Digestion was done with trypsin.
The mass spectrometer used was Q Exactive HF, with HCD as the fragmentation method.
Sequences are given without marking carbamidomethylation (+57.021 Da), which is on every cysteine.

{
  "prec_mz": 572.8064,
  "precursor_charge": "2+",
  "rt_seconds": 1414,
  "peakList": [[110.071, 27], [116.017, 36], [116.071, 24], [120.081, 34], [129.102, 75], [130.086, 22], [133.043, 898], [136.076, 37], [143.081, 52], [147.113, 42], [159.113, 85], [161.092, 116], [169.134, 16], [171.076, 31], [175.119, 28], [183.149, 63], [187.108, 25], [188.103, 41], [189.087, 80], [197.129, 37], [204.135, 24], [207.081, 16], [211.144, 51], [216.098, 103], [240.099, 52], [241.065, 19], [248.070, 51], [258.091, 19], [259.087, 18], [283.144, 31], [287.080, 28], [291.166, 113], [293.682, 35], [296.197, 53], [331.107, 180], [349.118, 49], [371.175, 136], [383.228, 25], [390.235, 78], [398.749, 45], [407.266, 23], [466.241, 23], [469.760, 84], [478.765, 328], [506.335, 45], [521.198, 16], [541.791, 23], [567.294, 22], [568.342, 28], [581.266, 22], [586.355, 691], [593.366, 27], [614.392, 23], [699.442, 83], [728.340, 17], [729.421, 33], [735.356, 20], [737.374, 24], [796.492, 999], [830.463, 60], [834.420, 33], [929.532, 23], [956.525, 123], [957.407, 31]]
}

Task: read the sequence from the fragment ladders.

The 2+ precursor ion, m/z 572.8064, has neutral mass 1143.598 Da.

y series, reading in from the C-terminus, initial value water plus a proton (19.018):
y1 147.113: +128.095 = K
y2 204.135: +57.022 = G
y3 291.166: +87.031 = S
y4 390.235: +99.069 = V
y6 586.355: +196.120 = perhaps P + V (order unknown)
y7 699.442: +113.087 = L/I
y8 796.492: +97.050 = P
y9 956.525: +160.033 = C(+57.02)
What is left from the last y ion to MH+: 188.08 = perhaps G + M, or S + T (order unknown)

b ladder (N-terminus first), start = proton (1.007):
b2 189.087: +188.080 = perhaps G + M, or S + T (order unknown)
b3 349.118: +160.031 = C(+57.02)

These steps get as far as {188.080}CPL{196.120}VSGK, leaving the gaps open. L is written for L/I.

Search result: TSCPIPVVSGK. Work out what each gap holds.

188.080 Da is TS, whose residues add up to 188.080.
196.120 Da is PV, whose residues add up to 196.121.
Its calculated mass is 1143.596 Da, and the precursor gives 1143.598.

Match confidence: 99%
Fragment matches: y1-H2O = 129.102, y1-NH3 = 130.086, imm C(cam) = 133.043, y1 = 147.113, a2 = 161.092, PV-CO internal = 169.134, b2-H2O = 171.076, PI-CO internal = 183.149, y2-NH3 = 187.108, b2 = 189.087, PV internal = 197.129, y2 = 204.135, PI internal = 211.144, SC internal = 248.070, CP internal = 258.091, y3 = 291.166, y6^2+ = 293.682, PVV internal = 296.197, b3-H2O = 331.107, b3 = 349.118, CPI internal = 371.175, PVVS internal = 383.228, y4 = 390.235, y8^2+ = 398.749, PIPV internal = 407.266, y9-H2O^2+ = 469.760, y9^2+ = 478.765, PIPVV internal = 506.335, y6-H2O = 568.342, y6 = 586.355, PIPVVS internal = 593.366, y7 = 699.442, y8 = 796.492, y9 = 956.525